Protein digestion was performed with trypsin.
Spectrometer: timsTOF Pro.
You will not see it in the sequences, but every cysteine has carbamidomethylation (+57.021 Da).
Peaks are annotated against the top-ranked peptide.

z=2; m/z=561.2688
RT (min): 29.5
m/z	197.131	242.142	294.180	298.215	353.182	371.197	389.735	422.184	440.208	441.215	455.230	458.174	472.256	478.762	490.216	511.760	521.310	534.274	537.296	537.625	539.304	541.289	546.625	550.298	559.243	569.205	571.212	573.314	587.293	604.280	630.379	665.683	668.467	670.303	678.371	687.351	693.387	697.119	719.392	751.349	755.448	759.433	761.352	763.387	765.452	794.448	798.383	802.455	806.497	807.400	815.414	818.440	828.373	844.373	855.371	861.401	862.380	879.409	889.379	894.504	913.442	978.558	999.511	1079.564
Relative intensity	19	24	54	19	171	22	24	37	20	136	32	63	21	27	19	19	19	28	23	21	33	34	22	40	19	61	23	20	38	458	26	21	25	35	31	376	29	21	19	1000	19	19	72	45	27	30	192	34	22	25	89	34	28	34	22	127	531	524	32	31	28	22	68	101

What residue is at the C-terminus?
It is lysine (K).

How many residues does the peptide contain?
It contains 8 residues.

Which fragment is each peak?
294.180 -> y(2) +FK, 441.215 -> y(3) +M(+15.99), 604.280 -> y(4) +Y, 751.349 -> y(5) +F, 879.409 -> y(6) +Q, 440.208 -> y(6)++, 371.197 -> b(3) +ELQ, 828.373 -> b(6) +FYM(+15.99), 687.351 -> y(5)-CH4SO, 815.414 -> y(6)-CH4SO, 862.380 -> y(6)-NH3, 353.182 -> b(3)-H2O, 458.174 -> int FYM(+15.99)

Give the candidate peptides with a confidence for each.
ELQFYM(+15.99)FK [99%]

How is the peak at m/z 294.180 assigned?
At m/z 294.180: y(2), corresponding to the last 2 residues (FK), charge 1+.